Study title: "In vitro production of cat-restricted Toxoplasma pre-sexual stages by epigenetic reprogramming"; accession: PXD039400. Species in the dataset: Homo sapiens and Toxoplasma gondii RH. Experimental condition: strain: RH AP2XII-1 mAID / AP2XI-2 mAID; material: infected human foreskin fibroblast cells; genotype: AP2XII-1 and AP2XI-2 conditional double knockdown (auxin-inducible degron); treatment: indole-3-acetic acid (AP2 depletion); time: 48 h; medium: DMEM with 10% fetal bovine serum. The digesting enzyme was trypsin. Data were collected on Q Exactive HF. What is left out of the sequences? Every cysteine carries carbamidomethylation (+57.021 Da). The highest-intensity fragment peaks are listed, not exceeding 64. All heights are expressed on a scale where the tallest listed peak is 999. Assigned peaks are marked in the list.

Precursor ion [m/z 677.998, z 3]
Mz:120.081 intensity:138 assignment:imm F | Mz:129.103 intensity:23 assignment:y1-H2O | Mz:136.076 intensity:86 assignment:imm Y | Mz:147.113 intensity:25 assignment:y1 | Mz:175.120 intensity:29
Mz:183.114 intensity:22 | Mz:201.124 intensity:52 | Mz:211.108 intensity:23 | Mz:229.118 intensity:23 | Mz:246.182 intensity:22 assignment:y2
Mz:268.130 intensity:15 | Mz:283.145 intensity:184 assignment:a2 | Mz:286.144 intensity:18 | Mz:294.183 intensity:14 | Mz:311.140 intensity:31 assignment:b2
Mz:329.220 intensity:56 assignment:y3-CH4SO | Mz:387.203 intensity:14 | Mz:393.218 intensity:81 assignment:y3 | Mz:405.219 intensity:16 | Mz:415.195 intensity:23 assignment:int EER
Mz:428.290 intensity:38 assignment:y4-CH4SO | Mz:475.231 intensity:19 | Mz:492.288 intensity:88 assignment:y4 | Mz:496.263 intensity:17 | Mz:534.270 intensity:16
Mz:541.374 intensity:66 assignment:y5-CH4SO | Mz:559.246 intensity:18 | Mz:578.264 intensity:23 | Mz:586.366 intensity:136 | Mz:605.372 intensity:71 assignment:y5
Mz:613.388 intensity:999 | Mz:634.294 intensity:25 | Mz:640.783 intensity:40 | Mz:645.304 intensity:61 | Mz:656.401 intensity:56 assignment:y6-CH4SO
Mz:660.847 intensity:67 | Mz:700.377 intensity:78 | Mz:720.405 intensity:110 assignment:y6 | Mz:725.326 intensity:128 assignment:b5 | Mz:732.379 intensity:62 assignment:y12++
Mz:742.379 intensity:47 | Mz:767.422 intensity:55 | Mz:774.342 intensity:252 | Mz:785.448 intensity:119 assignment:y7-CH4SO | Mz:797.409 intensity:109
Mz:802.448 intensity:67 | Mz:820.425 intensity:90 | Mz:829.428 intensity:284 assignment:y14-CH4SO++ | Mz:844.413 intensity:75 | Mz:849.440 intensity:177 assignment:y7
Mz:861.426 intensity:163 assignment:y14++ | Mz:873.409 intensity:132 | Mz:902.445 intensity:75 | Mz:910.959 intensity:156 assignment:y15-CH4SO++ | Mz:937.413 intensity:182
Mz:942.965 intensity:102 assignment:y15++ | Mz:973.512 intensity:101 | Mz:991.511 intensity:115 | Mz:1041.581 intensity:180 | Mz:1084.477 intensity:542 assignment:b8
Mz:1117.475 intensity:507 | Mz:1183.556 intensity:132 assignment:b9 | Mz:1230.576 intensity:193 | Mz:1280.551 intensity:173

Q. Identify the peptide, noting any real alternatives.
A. FYEERFPDVEDLVM[+15.9949]VK
Chance of being right: 0.99
Other candidates: none

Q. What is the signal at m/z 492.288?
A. The signal at m/z 492.288 corresponds to y4, namely the last 4 residues (VMVK), charge 1+.